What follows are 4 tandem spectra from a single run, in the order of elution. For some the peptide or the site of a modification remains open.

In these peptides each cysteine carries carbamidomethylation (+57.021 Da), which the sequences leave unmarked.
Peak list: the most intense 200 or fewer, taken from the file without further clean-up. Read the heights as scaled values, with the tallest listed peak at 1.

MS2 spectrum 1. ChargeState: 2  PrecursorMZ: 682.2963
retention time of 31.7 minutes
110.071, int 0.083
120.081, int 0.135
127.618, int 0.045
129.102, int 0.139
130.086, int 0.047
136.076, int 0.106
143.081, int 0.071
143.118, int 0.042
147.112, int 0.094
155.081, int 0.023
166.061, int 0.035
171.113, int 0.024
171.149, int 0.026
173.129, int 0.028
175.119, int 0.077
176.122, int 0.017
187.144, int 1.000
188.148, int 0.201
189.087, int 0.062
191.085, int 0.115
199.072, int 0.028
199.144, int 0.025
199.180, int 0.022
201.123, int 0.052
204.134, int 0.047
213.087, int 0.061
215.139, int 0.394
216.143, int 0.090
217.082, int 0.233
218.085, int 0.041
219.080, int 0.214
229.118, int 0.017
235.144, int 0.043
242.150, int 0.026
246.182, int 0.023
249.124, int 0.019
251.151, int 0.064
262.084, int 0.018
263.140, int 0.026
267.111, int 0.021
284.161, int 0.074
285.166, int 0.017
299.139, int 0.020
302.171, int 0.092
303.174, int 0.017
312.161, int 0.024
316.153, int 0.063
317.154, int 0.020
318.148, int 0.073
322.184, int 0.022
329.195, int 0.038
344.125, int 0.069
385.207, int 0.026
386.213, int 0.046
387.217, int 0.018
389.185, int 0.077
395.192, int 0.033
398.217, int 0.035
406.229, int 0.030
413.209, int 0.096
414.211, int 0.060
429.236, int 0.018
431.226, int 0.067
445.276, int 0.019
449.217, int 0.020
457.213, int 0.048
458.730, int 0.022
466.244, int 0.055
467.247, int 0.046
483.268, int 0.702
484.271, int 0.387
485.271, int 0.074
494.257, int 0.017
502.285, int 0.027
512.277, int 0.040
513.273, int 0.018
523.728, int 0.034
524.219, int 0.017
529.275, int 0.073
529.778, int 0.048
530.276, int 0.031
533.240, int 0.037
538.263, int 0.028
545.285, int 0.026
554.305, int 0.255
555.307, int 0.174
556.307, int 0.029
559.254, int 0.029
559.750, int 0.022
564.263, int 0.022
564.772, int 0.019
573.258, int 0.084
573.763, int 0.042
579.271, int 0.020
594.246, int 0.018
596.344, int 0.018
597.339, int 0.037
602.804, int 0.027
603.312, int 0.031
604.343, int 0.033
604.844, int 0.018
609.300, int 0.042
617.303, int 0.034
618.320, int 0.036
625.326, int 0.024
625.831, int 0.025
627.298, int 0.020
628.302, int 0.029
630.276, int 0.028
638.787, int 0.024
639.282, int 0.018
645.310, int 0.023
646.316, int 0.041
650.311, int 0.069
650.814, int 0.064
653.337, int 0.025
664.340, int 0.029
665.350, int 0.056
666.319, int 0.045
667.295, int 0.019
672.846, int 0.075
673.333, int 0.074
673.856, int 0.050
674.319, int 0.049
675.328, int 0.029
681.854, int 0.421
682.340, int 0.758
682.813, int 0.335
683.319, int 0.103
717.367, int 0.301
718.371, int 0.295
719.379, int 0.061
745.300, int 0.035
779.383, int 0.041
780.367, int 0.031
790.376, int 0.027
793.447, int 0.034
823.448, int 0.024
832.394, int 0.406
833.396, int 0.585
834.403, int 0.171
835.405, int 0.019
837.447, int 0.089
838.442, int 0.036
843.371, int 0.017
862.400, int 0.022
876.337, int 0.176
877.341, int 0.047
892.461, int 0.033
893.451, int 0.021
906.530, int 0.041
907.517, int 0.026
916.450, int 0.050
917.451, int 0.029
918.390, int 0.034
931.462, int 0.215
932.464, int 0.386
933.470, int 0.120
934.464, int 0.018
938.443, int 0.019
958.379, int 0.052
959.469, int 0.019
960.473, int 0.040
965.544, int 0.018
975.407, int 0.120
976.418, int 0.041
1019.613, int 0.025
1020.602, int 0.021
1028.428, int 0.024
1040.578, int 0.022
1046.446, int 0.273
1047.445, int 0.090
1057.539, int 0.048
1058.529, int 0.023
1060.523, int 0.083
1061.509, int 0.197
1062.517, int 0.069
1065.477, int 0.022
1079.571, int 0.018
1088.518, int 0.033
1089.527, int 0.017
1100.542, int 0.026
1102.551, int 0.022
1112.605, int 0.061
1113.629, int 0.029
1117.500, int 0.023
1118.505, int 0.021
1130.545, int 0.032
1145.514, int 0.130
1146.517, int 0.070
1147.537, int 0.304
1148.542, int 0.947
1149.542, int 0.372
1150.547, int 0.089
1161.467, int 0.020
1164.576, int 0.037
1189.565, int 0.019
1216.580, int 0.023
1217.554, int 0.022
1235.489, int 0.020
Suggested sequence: SMVAVMDSDTTGK and a sodium ion in place of a proton (+21.982 Da), position not fixed by the fragments - 0.40; else none of these - 0.60
Peak identities: y1 147.112 | y2 204.134 | y4 406.229 | y6 630.276 | y7 745.300 | y8 876.337 | y9 975.407 | y10 1046.446 | y10^2+ 523.728 | y11 1145.514 | y11^2+ 573.258 | y12^2+ 638.787 | b2 219.080 | b3 318.148 | b4 389.185 | b9 958.379 | y1-H2O 129.102 | y1-NH3 130.086 | y10-H2O 1028.428 | y11-H2O^2+ 564.263 | a2 191.085 | y11^2+ isotope 573.763 | y8 isotope 877.341 | y9 isotope 976.418 | y10 isotope 1047.445 | y11 isotope 1146.517

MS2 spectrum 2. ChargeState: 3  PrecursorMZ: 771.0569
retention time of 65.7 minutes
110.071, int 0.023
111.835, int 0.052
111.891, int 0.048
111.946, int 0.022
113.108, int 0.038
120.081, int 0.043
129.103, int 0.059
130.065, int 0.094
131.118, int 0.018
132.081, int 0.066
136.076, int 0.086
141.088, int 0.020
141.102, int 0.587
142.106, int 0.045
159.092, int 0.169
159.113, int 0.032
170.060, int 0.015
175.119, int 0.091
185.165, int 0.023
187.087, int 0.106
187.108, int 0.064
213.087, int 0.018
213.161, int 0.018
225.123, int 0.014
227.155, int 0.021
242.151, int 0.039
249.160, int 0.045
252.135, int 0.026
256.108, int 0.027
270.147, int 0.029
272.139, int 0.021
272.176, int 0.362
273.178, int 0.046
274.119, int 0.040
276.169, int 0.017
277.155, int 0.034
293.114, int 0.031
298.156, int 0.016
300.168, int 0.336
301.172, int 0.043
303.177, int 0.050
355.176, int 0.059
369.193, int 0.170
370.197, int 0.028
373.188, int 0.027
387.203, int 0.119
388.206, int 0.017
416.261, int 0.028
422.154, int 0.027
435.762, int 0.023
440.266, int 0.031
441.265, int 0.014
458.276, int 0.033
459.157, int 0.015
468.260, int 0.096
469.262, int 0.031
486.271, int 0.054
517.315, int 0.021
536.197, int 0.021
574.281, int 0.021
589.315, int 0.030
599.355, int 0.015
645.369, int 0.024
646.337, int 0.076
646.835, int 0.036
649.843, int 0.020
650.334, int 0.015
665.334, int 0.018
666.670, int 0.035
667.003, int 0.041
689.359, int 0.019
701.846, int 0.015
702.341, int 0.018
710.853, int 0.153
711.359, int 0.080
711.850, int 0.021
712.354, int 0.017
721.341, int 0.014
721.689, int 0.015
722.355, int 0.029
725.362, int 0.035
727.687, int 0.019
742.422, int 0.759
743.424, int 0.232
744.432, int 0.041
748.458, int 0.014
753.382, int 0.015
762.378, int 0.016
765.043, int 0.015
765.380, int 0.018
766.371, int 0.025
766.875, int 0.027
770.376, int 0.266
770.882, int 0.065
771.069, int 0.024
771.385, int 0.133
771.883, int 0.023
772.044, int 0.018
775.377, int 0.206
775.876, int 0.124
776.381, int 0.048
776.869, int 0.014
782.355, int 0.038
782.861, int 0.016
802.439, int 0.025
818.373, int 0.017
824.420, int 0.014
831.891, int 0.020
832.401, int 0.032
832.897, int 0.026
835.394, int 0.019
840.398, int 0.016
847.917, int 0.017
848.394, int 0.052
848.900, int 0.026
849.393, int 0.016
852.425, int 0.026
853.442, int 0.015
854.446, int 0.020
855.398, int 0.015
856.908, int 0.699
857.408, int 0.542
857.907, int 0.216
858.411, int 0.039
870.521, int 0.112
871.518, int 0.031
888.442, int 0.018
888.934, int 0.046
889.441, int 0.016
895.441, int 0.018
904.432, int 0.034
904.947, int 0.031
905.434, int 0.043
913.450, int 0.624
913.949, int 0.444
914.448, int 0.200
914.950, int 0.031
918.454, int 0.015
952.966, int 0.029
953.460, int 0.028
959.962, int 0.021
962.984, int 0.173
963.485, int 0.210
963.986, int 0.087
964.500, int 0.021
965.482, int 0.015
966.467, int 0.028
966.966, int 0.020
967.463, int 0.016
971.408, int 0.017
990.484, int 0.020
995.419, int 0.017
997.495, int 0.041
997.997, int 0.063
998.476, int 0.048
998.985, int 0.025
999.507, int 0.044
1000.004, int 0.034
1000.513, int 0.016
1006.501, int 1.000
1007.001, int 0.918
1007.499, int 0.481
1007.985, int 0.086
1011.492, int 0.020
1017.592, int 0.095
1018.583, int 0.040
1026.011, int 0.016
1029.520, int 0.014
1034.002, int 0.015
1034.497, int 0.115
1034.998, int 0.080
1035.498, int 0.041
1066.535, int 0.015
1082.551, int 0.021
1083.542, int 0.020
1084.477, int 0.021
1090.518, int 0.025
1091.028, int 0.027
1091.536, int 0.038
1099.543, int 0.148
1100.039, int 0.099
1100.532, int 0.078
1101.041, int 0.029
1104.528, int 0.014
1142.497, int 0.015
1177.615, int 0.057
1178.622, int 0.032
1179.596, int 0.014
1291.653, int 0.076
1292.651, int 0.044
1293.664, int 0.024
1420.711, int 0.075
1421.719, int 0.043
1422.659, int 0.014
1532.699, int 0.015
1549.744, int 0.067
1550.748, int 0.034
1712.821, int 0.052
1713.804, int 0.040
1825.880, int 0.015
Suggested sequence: IWSVIYEENCFKPQTIQR - 0.99
Modified residues: only the fixed ones
Molecular formula: C105H159N27O30S
Calculated monoisotopic mass: 2310.1467 Da
Precursor mass error: +0.9 ppm
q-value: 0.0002
Source protein: ERO1-like protein alpha (Ero1a, Q8R180)
Peak identities: y1 175.119 | y2 303.177 | y3 416.261 | y4 517.315 | y5 645.369 | y6 742.422 | y7 870.521 | y7^2+ 435.762 | y8 1017.592 | y9 1177.615 | y9^2+ 589.315 | y10 1291.653 | y10^2+ 646.337 | y11 1420.711 | y11^2+ 710.853 | y12 1549.744 | y12^2+ 775.377 | y13 1712.821 | y13^2+ 856.908 | y14 1825.880 | y14^2+ 913.450 | y15^2+ 962.984 | y16^2+ 1006.501 | y17^2+ 1099.543 | b2 300.168 | b3 387.203 | b4 486.271 | b5 599.355 | y11-H2O^2+ 701.846 | y11-NH3^2+ 702.341 | y12-H2O^2+ 766.371 | y13-NH3^2+ 848.394 | y14-NH3^2+ 904.947 | y16-H2O^2+ 997.495 | y16-NH3^2+ 997.997 | b3-H2O 369.193 | b4-H2O 468.260 | b12-NH3^2+ 776.869 | b14-H2O^2+ 888.934 | a2 272.176 | a4 458.276 | internal SV-CO 159.113 | internal VI-CO 185.165 | internal SV 187.108 | internal VI 213.161 | internal IQ 242.151 | internal IY-CO 249.160 | internal WS-H2O 256.108 | internal WS 274.119 | internal FK 276.169 | internal IY 277.155 | internal YE 293.114 | internal WSV-H2O 355.176 | internal WSV 373.188 | internal YEE 422.154 | internal YEEN 536.197 | imm(F) 120.081 | imm(Y) 136.076 | imm(W) 159.092 | a2 isotope 273.178 | b2 isotope 301.172 | b3-H2O isotope 370.197 | b3 isotope 388.206 | b4-H2O isotope 469.262 | y10^2+ isotope 646.835 | y11^2+ isotope 711.359 | y6 isotope 743.424 | y6 2nd isotope 744.432 | y12-H2O^2+ isotope 766.875 | y12^2+ isotope 775.876 | y12^2+ 2nd isotope 776.381 | y13-NH3^2+ isotope 848.900 | y13^2+ isotope 857.408 | y13^2+ 2nd isotope 857.907 | y13^2+ 3rd isotope 858.411 | y7 isotope 871.518 | b14-H2O^2+ isotope 889.441 | y14^2+ isotope 913.949 | y14^2+ 2nd isotope 914.448 | y14^2+ 3rd isotope 914.950 | y15^2+ isotope 963.485 | y15^2+ 2nd isotope 963.986 | y16^2+ isotope 1007.001 | y16^2+ 2nd isotope 1007.499 | y17^2+ isotope 1100.039 | y17^2+ 2nd isotope 1100.532 | y17^2+ 3rd isotope 1101.041 | y9 isotope 1178.622 | y10 isotope 1292.651 | y10 2nd isotope 1293.664 | y11 isotope 1421.719 | y12 isotope 1550.748

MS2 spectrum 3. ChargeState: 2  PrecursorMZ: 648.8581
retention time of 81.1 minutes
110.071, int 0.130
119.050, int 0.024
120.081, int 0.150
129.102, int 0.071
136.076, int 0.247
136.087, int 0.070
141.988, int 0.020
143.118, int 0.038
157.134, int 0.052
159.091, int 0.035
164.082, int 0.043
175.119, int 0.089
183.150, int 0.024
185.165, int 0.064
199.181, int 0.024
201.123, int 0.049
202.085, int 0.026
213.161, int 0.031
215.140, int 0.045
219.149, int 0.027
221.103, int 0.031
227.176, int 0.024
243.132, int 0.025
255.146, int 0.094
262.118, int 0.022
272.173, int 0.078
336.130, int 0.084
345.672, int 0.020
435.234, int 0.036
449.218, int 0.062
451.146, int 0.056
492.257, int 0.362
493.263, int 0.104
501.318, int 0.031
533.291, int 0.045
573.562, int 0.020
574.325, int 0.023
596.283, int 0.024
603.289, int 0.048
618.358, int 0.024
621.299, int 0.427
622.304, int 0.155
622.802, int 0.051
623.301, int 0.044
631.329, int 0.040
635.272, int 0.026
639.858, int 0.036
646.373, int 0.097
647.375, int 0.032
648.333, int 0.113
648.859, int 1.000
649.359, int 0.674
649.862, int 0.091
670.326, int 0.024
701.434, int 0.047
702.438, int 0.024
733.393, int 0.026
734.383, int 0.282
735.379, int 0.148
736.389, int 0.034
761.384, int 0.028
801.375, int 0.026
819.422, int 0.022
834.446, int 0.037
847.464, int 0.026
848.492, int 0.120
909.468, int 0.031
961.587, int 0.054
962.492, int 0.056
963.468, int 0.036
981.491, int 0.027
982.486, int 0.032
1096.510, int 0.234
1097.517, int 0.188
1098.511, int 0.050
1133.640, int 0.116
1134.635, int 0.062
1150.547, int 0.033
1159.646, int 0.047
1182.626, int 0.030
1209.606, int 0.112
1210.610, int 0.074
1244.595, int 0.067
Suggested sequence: [Delta:H(2)C(2)]-HGDIFTVLVGGR - 0.85; else none of these - 0.15
Modified residues: an acetaldehyde adduct on the N-terminus
Calculated monoisotopic mass: 1295.6986 Da
Precursor mass error: +2.3 ppm
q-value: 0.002
Source protein: Prostacyclin synthase (Ptgis, O35074)
Peak identities: y1 175.119 | y5 501.318 | y7 701.434 | y8 848.492 | y9 961.587 | y11 1133.640 | b1 164.082 | b2 221.103 | b3 336.130 | b4 449.218 | b5 596.283 | b8 909.468 | b10^2+ 533.291 | a1 136.087 | precursor-H2O^2+ 639.858 | precursor^2+ 648.859 | imm(H) 110.071 | imm(F) 120.081 | precursor^2+ isotope 649.359 | precursor^2+ 2nd isotope 649.862 | y7 isotope 702.438 | y11 isotope 1134.635

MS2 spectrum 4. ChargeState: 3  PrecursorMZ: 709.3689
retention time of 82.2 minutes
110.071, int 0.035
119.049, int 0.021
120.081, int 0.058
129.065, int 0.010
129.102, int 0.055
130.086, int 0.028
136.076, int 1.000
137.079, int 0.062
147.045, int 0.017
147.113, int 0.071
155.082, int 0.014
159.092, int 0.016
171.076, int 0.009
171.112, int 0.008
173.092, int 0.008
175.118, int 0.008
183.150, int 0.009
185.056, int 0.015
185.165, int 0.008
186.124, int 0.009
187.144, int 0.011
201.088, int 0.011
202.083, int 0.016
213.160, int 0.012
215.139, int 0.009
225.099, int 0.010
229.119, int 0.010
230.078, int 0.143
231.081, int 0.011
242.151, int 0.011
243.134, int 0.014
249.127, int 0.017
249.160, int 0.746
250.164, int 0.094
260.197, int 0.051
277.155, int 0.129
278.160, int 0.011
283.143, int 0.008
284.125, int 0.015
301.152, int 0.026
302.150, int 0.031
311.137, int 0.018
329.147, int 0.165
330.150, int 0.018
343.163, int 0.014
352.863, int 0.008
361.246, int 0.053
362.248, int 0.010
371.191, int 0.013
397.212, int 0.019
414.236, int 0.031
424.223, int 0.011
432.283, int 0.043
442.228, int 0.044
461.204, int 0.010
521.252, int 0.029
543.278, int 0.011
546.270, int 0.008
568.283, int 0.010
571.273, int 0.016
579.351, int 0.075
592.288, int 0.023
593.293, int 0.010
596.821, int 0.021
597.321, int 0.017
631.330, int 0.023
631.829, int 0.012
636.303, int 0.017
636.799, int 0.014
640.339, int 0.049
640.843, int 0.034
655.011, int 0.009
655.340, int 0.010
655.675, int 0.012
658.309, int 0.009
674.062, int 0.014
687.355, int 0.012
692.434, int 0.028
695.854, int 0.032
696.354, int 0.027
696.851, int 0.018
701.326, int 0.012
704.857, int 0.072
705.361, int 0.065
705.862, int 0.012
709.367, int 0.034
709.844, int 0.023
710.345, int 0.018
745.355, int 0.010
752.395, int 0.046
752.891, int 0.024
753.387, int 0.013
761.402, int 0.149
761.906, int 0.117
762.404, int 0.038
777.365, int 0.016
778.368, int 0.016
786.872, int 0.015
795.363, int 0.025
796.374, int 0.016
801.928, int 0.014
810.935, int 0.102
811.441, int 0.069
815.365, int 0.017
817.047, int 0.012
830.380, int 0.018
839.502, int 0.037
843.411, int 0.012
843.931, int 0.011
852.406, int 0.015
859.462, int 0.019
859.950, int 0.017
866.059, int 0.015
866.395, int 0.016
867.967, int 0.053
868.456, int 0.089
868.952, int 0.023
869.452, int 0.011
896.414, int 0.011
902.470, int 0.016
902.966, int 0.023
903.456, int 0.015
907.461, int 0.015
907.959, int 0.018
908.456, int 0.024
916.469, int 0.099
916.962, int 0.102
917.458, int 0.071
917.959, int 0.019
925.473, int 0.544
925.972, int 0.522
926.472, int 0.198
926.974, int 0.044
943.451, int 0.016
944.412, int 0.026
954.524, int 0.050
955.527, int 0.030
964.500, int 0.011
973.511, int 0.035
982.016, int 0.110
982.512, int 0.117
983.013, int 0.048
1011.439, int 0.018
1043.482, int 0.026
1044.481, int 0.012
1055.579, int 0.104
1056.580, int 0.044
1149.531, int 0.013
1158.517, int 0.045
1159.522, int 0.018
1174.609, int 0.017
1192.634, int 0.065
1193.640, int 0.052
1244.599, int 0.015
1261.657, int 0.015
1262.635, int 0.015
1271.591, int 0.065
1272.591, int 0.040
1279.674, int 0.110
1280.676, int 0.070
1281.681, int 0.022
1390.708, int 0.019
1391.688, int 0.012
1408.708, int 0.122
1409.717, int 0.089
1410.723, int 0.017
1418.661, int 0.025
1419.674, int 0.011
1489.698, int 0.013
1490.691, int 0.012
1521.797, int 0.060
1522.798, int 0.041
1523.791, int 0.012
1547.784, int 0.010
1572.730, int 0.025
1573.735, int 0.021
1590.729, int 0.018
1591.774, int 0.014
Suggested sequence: YLNN[Deamidated]VIESHTDFIFATIK - 0.55; else YLN[Deamidated]NVIESHTDFIFATIK - 0.40
Source protein: Isoleucine--tRNA ligase, cytoplasmic (Iars1, Q8BU30)
Peak identities (top candidate): y1 147.113 | y2 260.197 | y3 361.246 | y4 432.283 | y5 579.351 | y6 692.434 | y7 839.502 | y8 954.524 | y9 1055.579 | y10 1192.634 | y10^2+ 596.821 | y11 1279.674 | y11^2+ 640.339 | y12 1408.708 | y12^2+ 704.857 | y13 1521.797 | y13^2+ 761.402 | y14^2+ 810.935 | y15^2+ 868.456 | y16^2+ 925.473 | y17^2+ 982.016 | y17^3+ 655.011 | b2 277.155 | y1-H2O 129.102 | y1-NH3 130.086 | y11-H2O 1261.657 | y11-NH3 1262.635 | y11-H2O^2+ 631.330 | y12-H2O 1390.708 | y12-NH3 1391.688 | y12-H2O^2+ 695.854 | y13-H2O^2+ 752.395 | y14-H2O^2+ 801.928 | y16-H2O^2+ 916.469 | a2 249.160 | precursor^3+ 709.367 | internal AT-H2O 155.082 | internal AT 173.092 | internal VI-CO 185.165 | internal TI-CO 187.144 | internal NN[Deamidated]-CO 202.083 | internal VI 213.160 | internal TI 215.139 | internal SH 225.099 | internal NN[Deamidated] 230.078 | internal IE 243.134 | internal NN[Deamidated]V 329.147 | internal LNN[Deamidated] 343.163 | internal LNN[Deamidated]V 442.228 | imm(H) 110.071 | imm(F) 120.081 | imm(Y) 136.076 | imm(Y) isotope 137.079 | internal NN[Deamidated] isotope 231.081 | a2 isotope 250.164 | b2 isotope 278.160 | internal NN[Deamidated]V isotope 330.150 | y3 isotope 362.248 | y10^2+ isotope 597.321 | y11-H2O^2+ isotope 631.829 | y11^2+ isotope 640.843 | y17^3+ isotope 655.340 | y17^3+ 2nd isotope 655.675 | y12-H2O^2+ isotope 696.354 | y12-H2O^2+ 2nd isotope 696.851 | y12^2+ isotope 705.361 | y12^2+ 2nd isotope 705.862 | y13-H2O^2+ isotope 752.891 | y13-H2O^2+ 2nd isotope 753.387 | y13^2+ isotope 761.906 | y13^2+ 2nd isotope 762.404 | y14^2+ isotope 811.441 | y15^2+ isotope 868.952 | y15^2+ 2nd isotope 869.452 | y16^2+ isotope 925.972 | y16^2+ 2nd isotope 926.472 | y16^2+ 3rd isotope 926.974 | y8 isotope 955.527 | y17^2+ isotope 982.512 | y17^2+ 2nd isotope 983.013 | y9 isotope 1056.580 | y10 isotope 1193.640 | y11 isotope 1280.676 | y11 2nd isotope 1281.681 | y12 isotope 1409.717 | y12 2nd isotope 1410.723 | y13 isotope 1522.798 | y13 2nd isotope 1523.791

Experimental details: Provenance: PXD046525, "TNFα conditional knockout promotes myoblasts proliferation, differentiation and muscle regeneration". The sample under study is from Mus musculus. Experimental condition: material: primary myoblasts; genotype: floxed control (Tnf flox); time: 2 days differentiation; extract: cytoplasmic protein fraction. The protein sample was treated with trypsin for digestion. Instrument: Orbitrap Exploris 480; fragmentation: HCD.